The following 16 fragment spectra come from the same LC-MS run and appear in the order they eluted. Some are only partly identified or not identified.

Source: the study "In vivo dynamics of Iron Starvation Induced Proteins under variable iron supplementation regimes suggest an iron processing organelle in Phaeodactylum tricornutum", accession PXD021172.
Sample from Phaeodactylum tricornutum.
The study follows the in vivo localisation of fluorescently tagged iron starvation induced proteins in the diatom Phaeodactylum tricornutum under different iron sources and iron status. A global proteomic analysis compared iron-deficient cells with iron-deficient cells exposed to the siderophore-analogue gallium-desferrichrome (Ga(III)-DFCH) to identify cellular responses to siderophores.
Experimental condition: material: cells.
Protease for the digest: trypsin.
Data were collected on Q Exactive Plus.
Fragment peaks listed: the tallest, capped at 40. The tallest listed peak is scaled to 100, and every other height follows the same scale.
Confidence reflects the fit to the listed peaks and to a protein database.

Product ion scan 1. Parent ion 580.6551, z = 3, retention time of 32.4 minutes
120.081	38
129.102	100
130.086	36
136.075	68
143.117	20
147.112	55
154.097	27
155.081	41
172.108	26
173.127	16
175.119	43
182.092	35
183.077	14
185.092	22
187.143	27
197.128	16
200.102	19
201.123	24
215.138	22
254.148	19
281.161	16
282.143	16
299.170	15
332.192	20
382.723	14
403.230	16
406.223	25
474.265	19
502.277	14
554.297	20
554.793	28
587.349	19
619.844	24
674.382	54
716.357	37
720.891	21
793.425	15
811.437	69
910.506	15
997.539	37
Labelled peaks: 129.102 [y1-H2O], 130.086 [y1-NH3], 147.112 [y1], 172.108 [a2], 182.092 [b2-H2O], 183.077 [b2-NH3], 187.143 [internal-TL-CO], 197.128 [internal-TL-H2O], 200.102 [b2], 201.123 [y2-NH3], 215.138 [internal-TL], 281.161 [b3-H2O], 282.143 [b3-NH3], 299.170 [b3], 332.192 [y4], 403.230 [y5], 406.223 [y9++], 474.265 [y6], 554.297 [y12-H2O++], 554.793 [y12-NH3++], 587.349 [y7], 619.844 [y13++], 674.382 [y8], 720.891 [y15++], 793.425 [y9-H2O], 811.437 [y9], 910.506 [y10], 997.539 [y11]
Plausible peptides:
1. QAVTTLQSVHSLAAGGAK isolated at M+1 (99%)
Intensity explained: 69% | Bond coverage: 12 of 17 | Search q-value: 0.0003 | Protein: Replication factor C C-terminal domain-containing protein (PTTT1_LOCUS1925, A0A8J9RYT1) | Species: Phaeodactylum tricornutum

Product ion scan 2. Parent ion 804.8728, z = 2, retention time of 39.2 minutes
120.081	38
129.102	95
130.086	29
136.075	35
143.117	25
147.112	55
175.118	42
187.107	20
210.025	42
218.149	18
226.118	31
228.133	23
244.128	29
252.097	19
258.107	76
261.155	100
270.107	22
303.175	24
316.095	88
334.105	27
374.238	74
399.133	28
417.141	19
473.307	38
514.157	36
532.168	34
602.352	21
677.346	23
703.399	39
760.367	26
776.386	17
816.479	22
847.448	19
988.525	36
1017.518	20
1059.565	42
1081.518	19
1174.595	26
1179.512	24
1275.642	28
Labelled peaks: 129.102 [y1-H2O], 130.086 [y1-NH3], 147.112 [y1], 228.133 [internal-IN], 244.128 [y2-NH3], 261.155 [y2], 270.107 [b3-CH4SO], 316.095 [b3-H2O], 334.105 [b3], 374.238 [y3], 417.141 [b4-H2O], 473.307 [y4], 532.168 [b5-H2O], 602.352 [y5], 703.399 [y6], 816.479 [y7], 988.525 [y8], 1059.565 [y9], 1174.595 [y10], 1275.642 [y11]
Plausible peptides:
1. EGM(ox)TDAD(cam)LTEVINK (90%)
Intensity explained: 59% | Bond coverage: 11 of 13 | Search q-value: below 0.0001 | Protein: S-adenosylmethionine synthase (PHATRDRAFT_bd913, B7S466) | Species: Phaeodactylum tricornutum

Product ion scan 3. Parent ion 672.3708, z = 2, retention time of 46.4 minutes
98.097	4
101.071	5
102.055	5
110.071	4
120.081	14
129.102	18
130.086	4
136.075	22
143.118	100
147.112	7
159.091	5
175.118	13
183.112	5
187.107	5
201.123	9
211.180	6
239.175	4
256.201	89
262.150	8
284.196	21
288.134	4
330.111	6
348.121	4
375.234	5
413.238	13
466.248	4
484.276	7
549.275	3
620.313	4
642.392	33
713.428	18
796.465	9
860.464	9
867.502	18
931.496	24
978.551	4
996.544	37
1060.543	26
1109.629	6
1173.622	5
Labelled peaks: 102.055 [imm E], 143.118 [a1], 175.118 [y1], 183.112 [internal-IS-H2O], 201.123 [internal-IS], 256.201 [a2], 262.150 [y2], 284.196 [b2], 330.111 [internal-EAM(ox)-H2O], 348.121 [internal-EAM(ox)], 375.234 [y3], 413.238 [b3], 484.276 [b4], 642.392 [y6], 713.428 [y7], 796.465 [y8-CH4SO], 860.464 [y8], 867.502 [y9-CH4SO], 931.496 [y9], 996.544 [y10-CH4SO], 1060.543 [y10], 1109.629 [y11-CH4SO], 1173.622 [y11]
Plausible peptides:
1. (cam)-LLEAM(ox)APGIISR (85%)
Intensity explained: 80% | Bond coverage: 9 of 11 | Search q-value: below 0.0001 | Protein: ATP synthase subunit alpha, chloroplastic (atpA, A0T0F1) | Species: Phaeodactylum tricornutum

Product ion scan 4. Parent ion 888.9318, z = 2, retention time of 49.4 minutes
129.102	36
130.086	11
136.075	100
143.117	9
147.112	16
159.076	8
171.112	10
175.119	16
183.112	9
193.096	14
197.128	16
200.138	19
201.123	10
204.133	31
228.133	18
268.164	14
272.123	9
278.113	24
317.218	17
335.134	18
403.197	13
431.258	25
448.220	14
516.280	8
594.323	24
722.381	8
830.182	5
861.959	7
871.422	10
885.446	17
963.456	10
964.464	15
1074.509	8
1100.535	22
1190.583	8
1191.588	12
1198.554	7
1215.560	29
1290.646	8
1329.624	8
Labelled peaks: 129.102 [y1-H2O], 130.086 [y1-NH3], 136.075 [imm Y], 143.117 [a2], 147.112 [y1], 171.112 [b2], 200.138 [internal-NL-CO], 204.133 [y2], 228.133 [internal-NL], 278.113 [internal-YN], 317.218 [y3], 335.134 [internal-GYN], 431.258 [y4], 448.220 [b4], 594.323 [y5], 722.381 [y6], 885.446 [y7], 1100.535 [y9], 1215.560 [y10]
Plausible peptides:
1. IGYNLDSQYQYNLGK isolated at M+1 (98%)
Intensity explained: 68% | Bond coverage: 11 of 14 | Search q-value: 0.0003 | Protein: Uncharacterized protein (PHATRDRAFT_44393, B7FTY3) | Species: Phaeodactylum tricornutum

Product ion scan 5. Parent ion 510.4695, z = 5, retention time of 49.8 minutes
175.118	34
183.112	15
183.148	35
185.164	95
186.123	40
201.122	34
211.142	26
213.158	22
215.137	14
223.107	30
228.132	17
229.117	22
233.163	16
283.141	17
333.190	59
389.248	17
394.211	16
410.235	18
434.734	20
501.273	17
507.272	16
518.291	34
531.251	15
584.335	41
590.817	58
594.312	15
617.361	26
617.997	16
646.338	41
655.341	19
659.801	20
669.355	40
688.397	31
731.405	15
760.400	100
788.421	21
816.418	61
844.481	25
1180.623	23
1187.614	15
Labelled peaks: 175.118 [y1], 186.123 [y3-H2O++], 228.132 [internal-GVA], 389.248 [y3], 518.291 [y4], 531.251 [b10++], 617.361 [y5], 659.801 [b13++], 688.397 [y6], 816.418 [y24+++], 844.481 [y8]
Plausible peptides:
1. VAHHTVTGEEAEGVATIGVAVETLR isolated at M+2 (90%)
Intensity explained: 27% | Bond coverage: 9 of 24 | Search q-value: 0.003 | Protein: Gfo/Idh/MocA-like oxidoreductase N-terminal domain-containing protein (PHATRDRAFT_49287, B7GA38) | Species: Phaeodactylum tricornutum

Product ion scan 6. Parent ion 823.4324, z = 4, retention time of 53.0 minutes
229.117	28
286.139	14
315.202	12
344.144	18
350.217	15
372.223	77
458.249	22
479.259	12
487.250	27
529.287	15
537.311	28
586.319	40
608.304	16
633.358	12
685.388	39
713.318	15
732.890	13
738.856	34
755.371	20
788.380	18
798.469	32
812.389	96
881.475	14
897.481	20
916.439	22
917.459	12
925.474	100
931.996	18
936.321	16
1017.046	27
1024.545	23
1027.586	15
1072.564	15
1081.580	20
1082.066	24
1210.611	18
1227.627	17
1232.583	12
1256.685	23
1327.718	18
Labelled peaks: -
Plausible peptides: unknown

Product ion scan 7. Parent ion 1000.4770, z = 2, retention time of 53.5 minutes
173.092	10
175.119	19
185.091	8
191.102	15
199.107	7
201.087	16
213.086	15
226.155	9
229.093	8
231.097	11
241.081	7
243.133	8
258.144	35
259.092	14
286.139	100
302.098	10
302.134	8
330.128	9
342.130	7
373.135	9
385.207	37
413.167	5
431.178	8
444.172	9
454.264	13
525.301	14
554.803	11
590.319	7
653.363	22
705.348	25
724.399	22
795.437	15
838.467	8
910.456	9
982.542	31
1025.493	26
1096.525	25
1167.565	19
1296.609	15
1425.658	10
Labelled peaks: 173.092 [y2-H2O], 191.102 [y2], 201.087 [internal-AE], 213.086 [internal-ET-H2O], 226.155 [internal-PK], 231.097 [internal-ET], 241.081 [internal-EE-H2O], 258.144 [a2], 259.092 [internal-EE], 286.139 [b2], 302.098 [internal-ADD], 302.134 [y3-H2O], 330.128 [internal-AEE], 373.135 [internal-AADD], 385.207 [b3], 431.178 [y4-H2O], 454.264 [internal-EVPK], 525.301 [internal-PKEVA], 554.803 [b10++], 590.319 [b11++], 653.363 [internal-PKEVAQ], 705.348 [b13++], 838.467 [b7]
Plausible peptides:
1. (cam)-VEVPKEVAQAADDAAEETA (35%)

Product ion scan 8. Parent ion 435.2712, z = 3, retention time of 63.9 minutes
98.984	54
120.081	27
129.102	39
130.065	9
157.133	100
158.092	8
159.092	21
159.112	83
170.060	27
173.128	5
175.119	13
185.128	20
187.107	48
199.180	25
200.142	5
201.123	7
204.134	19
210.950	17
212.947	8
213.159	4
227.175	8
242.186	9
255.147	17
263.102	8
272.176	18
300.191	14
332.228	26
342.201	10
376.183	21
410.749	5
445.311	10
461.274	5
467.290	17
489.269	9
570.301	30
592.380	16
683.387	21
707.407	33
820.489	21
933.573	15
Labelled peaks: 120.081 [imm F], 157.133 [a2], 173.128 [internal-LS-CO], 185.128 [b2], 187.107 [y1-NH3], 199.180 [internal-LL-CO], 201.123 [internal-LS], 204.134 [y1], 213.159 [internal-VL], 227.175 [internal-LL], 242.186 [internal-LK], 263.102 [internal-DF], 300.191 [internal-LSV], 332.228 [y2], 342.201 [internal-LLD], 376.183 [internal-LDF], 410.749 [y6++], 445.311 [y3], 467.290 [y7++], 489.269 [internal-LLDF], 592.380 [y4], 707.407 [y5], 820.489 [y6], 933.573 [y7]
Plausible peptides:
1. ALSVLLDFLKK(cam) (60%)
2. ALSVLLDFLK(cam)K (15%)

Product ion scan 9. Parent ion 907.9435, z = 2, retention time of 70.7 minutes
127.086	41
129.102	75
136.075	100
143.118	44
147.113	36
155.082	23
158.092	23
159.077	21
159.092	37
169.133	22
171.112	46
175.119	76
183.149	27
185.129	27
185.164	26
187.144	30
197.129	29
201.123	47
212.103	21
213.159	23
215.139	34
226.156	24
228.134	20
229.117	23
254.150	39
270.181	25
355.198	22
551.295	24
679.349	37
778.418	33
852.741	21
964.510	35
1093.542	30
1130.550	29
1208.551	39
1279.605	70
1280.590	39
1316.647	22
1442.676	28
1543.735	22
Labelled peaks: 136.075 [imm Y], 158.092 [y1-NH3], 159.077 [b2], 159.092 [imm W], 175.119 [y1], 187.144 [internal-TL-CO], 197.129 [internal-TL-H2O], 215.139 [internal-TL], 228.134 [internal-VQ], 254.150 [b3-H2O], 355.198 [b4-H2O], 551.295 [y5], 679.349 [y6], 778.418 [y7], 964.510 [y8], 1093.542 [y9], 1208.551 [y10], 1279.605 [y11], 1442.676 [y12], 1543.735 [y13]
Plausible peptides:
1. GTLTYADEWVQSAFAR (99%)
Intensity explained: 54% | Bond coverage: 11 of 15 | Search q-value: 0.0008 | Protein: Uncharacterized protein (PTTT1_LOCUS39312, A0A8J9TIT4) | Species: Phaeodactylum tricornutum

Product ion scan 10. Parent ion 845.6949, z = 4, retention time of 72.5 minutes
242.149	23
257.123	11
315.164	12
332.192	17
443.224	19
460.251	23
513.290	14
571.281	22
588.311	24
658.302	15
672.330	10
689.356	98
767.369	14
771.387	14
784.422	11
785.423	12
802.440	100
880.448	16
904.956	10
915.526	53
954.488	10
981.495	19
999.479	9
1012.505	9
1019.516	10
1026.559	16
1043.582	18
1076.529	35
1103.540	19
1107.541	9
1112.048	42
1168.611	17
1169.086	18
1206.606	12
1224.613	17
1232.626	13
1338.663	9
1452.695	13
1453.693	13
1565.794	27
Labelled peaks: 242.149 [internal-LQ], 257.123 [internal-QQ], 315.164 [y3-NH3], 332.192 [y3], 443.224 [y4-NH3], 460.251 [y4], 513.290 [y9-H2O++], 571.281 [y5-NH3], 588.311 [y5], 672.330 [y6-NH3], 689.356 [y6], 767.369 [b7], 784.422 [y7-H2O], 785.423 [y7-NH3], 802.440 [y7], 880.448 [b8], 904.956 [b17++], 915.526 [y8], 954.488 [b18++], 981.495 [b9], 1026.559 [y9-NH3], 1043.582 [y9], 1076.529 [b20++], 1103.540 [b21-NH3++], 1107.541 [b11-H2O], 1112.048 [b21++], 1206.606 [b12-H2O], 1224.613 [b12], 1232.626 [b23++], 1338.663 [b13], 1452.695 [b14], 1453.693 [b14 isotope], 1565.794 [b15]
Plausible peptides:
1. LSSNIDHLTGSVNNLKDVEDALQILTQQQGK isolated at M+1 (99%)
Intensity explained: 89% | Bond coverage: 18 of 30 | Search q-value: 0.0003 | Protein: Uncharacterized protein (PTTT1_LOCUS7440, A0A8J9X1S2) | Species: Phaeodactylum tricornutum

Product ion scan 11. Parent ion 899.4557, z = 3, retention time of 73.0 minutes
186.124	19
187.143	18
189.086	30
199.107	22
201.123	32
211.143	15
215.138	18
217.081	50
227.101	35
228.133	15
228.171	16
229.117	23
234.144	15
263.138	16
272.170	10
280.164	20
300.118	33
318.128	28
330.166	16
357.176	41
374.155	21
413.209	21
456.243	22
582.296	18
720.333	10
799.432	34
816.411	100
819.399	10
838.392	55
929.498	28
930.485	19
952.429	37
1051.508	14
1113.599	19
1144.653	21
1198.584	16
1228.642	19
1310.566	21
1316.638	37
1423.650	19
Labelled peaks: 201.123 [a2], 229.117 [b2], 234.144 [y2], 263.138 [y4++], 357.176 [b3], 456.243 [b4], 838.392 [y7], 952.429 [y8], 1051.508 [y9], 1198.584 [y10]
Plausible peptides:
1. VEQVVLSVALSN(deam)GAEFVNPESYQSK isolated at M+1 (90%)
Intensity explained: 27% | Bond coverage: 9 of 24 | Protein: Uncharacterized protein (PTTT1_LOCUS39119, A0A8J9X569) | Species: Phaeodactylum tricornutum

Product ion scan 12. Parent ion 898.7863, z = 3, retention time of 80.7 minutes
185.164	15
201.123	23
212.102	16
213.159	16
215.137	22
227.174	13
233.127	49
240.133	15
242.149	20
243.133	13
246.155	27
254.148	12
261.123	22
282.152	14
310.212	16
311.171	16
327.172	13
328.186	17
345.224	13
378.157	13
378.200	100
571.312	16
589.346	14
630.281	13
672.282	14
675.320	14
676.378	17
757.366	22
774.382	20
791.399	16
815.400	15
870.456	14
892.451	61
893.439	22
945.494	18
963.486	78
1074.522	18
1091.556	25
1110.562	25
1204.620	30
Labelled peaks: 201.123 [internal-SI], 215.137 [a2], 227.174 [internal-IL], 242.149 [internal-LQ], 243.133 [b2], 246.155 [y2], 345.224 [y3], 589.346 [y5], 676.378 [y6], 774.382 [y7-NH3], 791.399 [y7], 892.451 [y8], 963.486 [y9], 1074.522 [y10-NH3], 1204.620 [y11]
Plausible peptides:
1. IENQEGLENYDAILQATDSIMVAR isolated at M+1 (55%)
2. IEN(deam)QEGLENYDAILQATDSIMVAR (25%)
3. IENQ(deam)EGLENYDAILQATDSIMVAR (5%)
Protein: Pyruvate kinase (PK3, Q2TSW8) | Species: Phaeodactylum tricornutum

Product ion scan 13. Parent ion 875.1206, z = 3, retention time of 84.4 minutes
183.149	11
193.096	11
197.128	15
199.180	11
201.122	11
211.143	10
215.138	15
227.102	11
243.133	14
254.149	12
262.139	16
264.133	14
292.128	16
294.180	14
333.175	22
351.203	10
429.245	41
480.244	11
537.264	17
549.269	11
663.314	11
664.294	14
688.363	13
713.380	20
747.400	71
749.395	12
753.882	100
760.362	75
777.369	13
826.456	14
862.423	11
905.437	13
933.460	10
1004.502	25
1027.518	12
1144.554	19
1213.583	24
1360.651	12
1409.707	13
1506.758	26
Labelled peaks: 215.138 [a2], 243.133 [b2], 429.245 [y4], 688.363 [y7], 1144.554 [y11], 1213.583 [y12-H2O]
Plausible peptides:
1. EILFFNLSSVLGASPETESTAPANK isolated at M+1 (60%)

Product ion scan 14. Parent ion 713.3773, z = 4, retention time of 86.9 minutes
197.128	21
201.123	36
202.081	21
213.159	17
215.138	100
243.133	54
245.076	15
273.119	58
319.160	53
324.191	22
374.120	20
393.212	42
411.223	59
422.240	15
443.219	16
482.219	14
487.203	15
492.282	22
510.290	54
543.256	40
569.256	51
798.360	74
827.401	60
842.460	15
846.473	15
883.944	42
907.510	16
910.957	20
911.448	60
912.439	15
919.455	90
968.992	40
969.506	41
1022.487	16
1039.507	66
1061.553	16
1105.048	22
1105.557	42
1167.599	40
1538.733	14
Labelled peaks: 201.123 [internal-IS], 202.081 [internal-SGG], 213.159 [internal-LV], 215.138 [a2], 243.133 [b2], 245.076 [internal-DE], 273.119 [internal-SGGA], 319.160 [y3], 324.191 [b3-H2O], 374.120 [internal-DEE], 411.223 [b4-H2O], 482.219 [y4], 487.203 [internal-IDEE], 510.290 [b5-H2O], 569.256 [y5], 798.360 [y7], 827.401 [y14++], 842.460 [b9], 883.944 [y15++], 910.957 [y16-NH3++], 911.448 [y8], 919.455 [y16++], 968.992 [y17++], 1022.487 [y9-NH3], 1039.507 [y9], 1105.048 [y21++], 1105.557 [y21++ isotope], 1167.599 [y10]
Plausible peptides:
1. ELVSVISGGAVAIDEELKQLTQSYGDK isolated at M+1 (99%)
Intensity explained: 81% | Bond coverage: 14 of 26 | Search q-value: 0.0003 | Protein: V-type proton ATPase subunit C (PHATRDRAFT_55482, B7FTS7) | Species: Phaeodactylum tricornutum

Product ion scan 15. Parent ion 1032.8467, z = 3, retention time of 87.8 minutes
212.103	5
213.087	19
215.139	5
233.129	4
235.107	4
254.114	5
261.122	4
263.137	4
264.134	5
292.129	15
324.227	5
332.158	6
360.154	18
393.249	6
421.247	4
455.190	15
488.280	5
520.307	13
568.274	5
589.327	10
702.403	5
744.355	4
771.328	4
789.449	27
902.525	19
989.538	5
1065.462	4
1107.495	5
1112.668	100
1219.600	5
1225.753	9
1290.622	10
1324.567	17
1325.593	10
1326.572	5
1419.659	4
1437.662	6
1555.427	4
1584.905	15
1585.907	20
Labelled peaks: 212.103 [internal-GGP], 213.087 [internal-PD], 215.139 [internal-IT], 324.227 [internal-LPL], 360.154 [internal-PDF], 488.280 [y4], 589.327 [y5], 702.403 [y6], 771.328 [b9-H2O], 789.449 [y7], 902.525 [y8], 1112.668 [y10], 1225.753 [y11], 1584.905 [y14], 1585.907 [y14 isotope]
Plausible peptides:
1. TATDGNSAASSYGGPSSPDFLPLLSITALER isolated at M+1 (90%)
Intensity explained: 61% | Bond coverage: 8 of 30 | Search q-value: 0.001 | Protein: NAD-dependent epimerase/dehydratase domain-containing protein (PTTT1_LOCUS7589, A0A8J9X3M8) | Species: Phaeodactylum tricornutum

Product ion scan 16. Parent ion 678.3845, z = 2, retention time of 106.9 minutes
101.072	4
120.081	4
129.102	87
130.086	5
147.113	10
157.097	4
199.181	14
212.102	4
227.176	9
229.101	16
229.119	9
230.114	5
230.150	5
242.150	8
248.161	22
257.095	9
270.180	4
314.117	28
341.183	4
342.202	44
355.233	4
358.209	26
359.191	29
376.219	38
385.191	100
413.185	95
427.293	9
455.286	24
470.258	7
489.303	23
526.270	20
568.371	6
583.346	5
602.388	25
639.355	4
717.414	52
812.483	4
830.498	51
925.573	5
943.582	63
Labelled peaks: 101.072 [imm Q], 129.102 [y1-H2O], 130.086 [y1-NH3], 147.113 [y1], 157.097 [internal-GV], 199.181 [internal-LL-CO], 212.102 [internal-QT-H2O], 227.176 [internal-LL], 229.101 [a2], 229.119 [internal-LD], 230.114 [internal-QT], 230.150 [y2-H2O], 242.150 [internal-IQ], 248.161 [y2], 257.095 [b2], 270.180 [internal-IGV], 314.117 [b3], 342.202 [internal-LLD], 355.233 [internal-LIQ], 358.209 [y3-H2O], 359.191 [y3-NH3], 376.219 [y3], 385.191 [a4], 413.185 [b4], 455.286 [internal-LLDL], 470.258 [internal-DLIQ], 489.303 [y4], 526.270 [b5], 602.388 [y5], 639.355 [b6], 717.414 [y6], 812.483 [y7-H2O], 830.498 [y7], 925.573 [y8-H2O], 943.582 [y8]
Plausible peptides:
1. C(pyrocam)IGVLLDLIQTK (75%)